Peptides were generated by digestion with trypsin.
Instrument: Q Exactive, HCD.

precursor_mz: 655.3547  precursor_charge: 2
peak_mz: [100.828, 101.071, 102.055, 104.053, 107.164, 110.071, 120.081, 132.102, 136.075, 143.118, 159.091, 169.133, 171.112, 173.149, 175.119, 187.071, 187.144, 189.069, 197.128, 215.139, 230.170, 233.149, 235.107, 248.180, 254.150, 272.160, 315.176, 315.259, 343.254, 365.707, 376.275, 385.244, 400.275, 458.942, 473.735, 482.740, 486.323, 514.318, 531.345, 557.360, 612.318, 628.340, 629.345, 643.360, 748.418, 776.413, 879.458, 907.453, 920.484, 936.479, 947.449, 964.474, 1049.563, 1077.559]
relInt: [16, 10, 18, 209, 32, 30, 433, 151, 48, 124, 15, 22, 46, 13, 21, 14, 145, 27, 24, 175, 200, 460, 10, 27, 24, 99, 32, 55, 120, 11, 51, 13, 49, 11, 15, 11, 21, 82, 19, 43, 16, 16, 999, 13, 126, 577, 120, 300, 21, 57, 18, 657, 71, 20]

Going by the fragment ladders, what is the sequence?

The precursor's neutral mass is 1308.695 Da, given m/z 655.3547 and charge 2+.

b series, read from the N-terminus, beginning at a proton (1.007):
b1 343.254: +342.247 = L/I with the terminal +229.16
b2 400.275: +57.021 = G
b3 514.318: +114.043 = N
b4 629.345: +115.027 = D
b5 776.413: +147.068 = F
b6 907.453: +131.040 = M
b7 964.474: +57.021 = G
b8 1077.559: +113.085 = L/I
Subtract the last b ion from the whole peptide (MH+, less water): 214.13 = perhaps L/I + T (order unknown)

What the steps support is [+229.1629]-LGNDFMGL[214.13]; they leave the rest open. Each L may be isoleucine.

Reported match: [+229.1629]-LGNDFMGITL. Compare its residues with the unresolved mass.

214.13: TL, 214.132 by calculation
Calculated mass 1308.695 Da; observed 1308.695 Da.

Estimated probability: 99%
Labelled peaks: 104.053: M immonium | 120.081: F immonium | 132.102: y1 | 143.118: int(GI-CO) | 171.112: int(GI) | 189.069: int(MG) | 215.139: y2-H2O | 230.170: whole tag | 233.149: y2 | 254.150: int(GIT-H2O) | 272.160: int(GIT) | 315.259: a1 | 343.254: b1 | 385.244: y4-H2O | 400.275: b2 | 486.323: a3 | 514.318: b3 | 612.318: b4-NH3 | 629.345: b4 | 748.418: a5 | 776.413: b5 | 879.458: a6 | 907.453: b6 | 936.479: a7 | 947.449: b7-NH3 | 964.474: b7 | 1049.563: a8 | 1077.559: b8